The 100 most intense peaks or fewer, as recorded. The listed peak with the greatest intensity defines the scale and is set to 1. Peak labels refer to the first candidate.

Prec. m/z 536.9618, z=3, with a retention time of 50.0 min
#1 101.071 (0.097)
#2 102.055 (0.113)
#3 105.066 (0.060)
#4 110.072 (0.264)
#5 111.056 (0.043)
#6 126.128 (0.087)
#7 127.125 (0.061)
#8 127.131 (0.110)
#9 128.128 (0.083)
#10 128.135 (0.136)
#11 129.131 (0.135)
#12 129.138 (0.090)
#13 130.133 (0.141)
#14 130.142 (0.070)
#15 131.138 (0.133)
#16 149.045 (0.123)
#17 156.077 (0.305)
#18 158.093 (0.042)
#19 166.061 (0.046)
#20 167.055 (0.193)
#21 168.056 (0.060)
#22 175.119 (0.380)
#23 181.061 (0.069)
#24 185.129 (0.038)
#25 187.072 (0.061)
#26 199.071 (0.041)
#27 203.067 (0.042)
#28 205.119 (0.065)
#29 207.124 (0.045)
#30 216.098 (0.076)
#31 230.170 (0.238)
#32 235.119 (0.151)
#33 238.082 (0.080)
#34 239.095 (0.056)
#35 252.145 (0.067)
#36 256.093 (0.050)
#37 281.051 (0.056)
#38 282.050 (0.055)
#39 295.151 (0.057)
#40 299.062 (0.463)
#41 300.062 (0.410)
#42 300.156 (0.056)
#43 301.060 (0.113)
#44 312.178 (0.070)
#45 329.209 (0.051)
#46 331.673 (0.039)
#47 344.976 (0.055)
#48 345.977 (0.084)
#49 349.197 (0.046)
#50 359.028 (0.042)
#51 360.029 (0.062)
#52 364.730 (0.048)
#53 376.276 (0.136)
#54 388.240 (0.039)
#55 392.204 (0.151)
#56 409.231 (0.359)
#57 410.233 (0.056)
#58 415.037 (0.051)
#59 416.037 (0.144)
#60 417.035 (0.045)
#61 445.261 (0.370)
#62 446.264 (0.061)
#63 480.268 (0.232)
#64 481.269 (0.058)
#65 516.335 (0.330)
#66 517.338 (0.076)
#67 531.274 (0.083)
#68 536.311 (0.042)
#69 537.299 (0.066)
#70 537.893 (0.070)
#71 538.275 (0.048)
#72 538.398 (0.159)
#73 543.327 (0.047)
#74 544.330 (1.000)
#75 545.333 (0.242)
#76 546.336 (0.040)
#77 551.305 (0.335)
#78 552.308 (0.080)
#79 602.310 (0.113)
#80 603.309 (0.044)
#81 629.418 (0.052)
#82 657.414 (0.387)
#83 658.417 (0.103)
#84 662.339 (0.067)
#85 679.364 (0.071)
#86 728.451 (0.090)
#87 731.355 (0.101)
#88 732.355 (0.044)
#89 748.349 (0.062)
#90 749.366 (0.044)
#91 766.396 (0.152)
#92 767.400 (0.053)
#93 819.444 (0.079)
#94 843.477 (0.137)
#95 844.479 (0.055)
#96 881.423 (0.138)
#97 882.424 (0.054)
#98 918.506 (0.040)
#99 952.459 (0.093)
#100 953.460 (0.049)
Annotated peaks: {"175.119": "y1", "312.178": "y2", "409.231": "y3", "205.119": "y3++", "480.268": "y4", "551.305": "y5", "679.364": "y6", "766.396": "y7", "881.423": "y8", "952.459": "y9", "388.240": "b2", "445.261": "b3", "544.330": "b4", "657.414": "b5", "728.451": "b6", "843.477": "b7", "158.093": "y1-NH3", "295.151": "y2-NH3", "392.204": "y3-NH3", "662.339": "y6-NH3", "331.673": "y6-NH3++", "749.366": "y7-NH3", "602.310": "y12-H2O++", "516.335": "a4", "629.418": "a5", "185.129": "internal IA", "187.072": "internal AD", "203.067": "internal DS", "207.124": "internal PH-CO", "216.098": "internal SQ", "235.119": "internal PH", "300.156": "internal IAD", "101.071": "Imm-Q", "110.072": "Imm-H", "230.170": "whole tag", "126.128": "reporter", "127.125": "reporter", "127.131": "reporter", "128.128": "reporter", "128.135": "reporter", "129.131": "reporter", "129.138": "reporter", "130.133": "reporter", "130.142": "reporter", "131.138": "reporter", "410.233": "y3 13C", "446.264": "b3 13C", "481.269": "y4 13C", "517.338": "a4 13C", "545.333": "b4 13C", "546.336": "b4 13C2", "552.308": "y5 13C", "658.417": "b5 13C", "767.400": "y7 13C", "844.479": "b7 13C", "882.424": "y8 13C", "953.460": "y9 13C"}
Candidate: [TMT6plex]-GTGVIADSQAAPHR
Chance of being right: 0.99
Chemical formula: C65[13C]4H114N21[15N]O22
Bond coverage: 12 of 13
Neutral mass: 1607.864 Da

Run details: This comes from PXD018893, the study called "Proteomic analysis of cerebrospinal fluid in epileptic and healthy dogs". Organism of origin: Canis lupus familiaris. Conditions of this sample: material: cerebrospinal fluid. The digest was prepared with trypsin. Instrument | Q Exactive Plus.